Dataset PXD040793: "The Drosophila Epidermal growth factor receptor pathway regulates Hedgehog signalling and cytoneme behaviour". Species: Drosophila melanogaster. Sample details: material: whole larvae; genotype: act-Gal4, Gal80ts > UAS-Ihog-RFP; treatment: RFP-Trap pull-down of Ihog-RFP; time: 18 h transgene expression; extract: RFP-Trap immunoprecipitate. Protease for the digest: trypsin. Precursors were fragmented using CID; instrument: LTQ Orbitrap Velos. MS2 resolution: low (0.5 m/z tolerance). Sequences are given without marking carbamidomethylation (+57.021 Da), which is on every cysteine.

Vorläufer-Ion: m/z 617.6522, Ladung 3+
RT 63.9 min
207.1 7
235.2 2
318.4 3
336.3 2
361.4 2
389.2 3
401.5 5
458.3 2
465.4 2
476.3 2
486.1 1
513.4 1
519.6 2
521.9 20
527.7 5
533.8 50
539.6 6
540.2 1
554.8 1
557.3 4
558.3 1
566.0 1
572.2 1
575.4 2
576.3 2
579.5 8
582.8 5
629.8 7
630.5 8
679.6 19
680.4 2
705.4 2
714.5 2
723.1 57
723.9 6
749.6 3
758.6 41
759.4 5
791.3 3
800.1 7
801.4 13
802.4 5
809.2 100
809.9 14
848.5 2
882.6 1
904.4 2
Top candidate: SFTASVTDLKPQHTYR (0.99)
Formula: C82H127N23O26
Share of listed intensity explained: 76%
Protein match: Interference hedgehog (ihog, Q9VM64)
Species: Drosophila melanogaster
Measured neutral mass: 1849.935 Da
Fragment ions: 207.1: a_2, 235.2: b_2, 389.2: b_4-18, 465.4: y_7^2, 521.9: y_8^2, 533.8: y_14-18^3, 575.4: b_6-18, 579.5: y_9^2, 679.6: y_11^2, 723.1: y_12^2, 758.6: y_13^2, 791.3: b_8-18, 801.4: y_6, 802.4: y_6+i, 809.2: y_14^2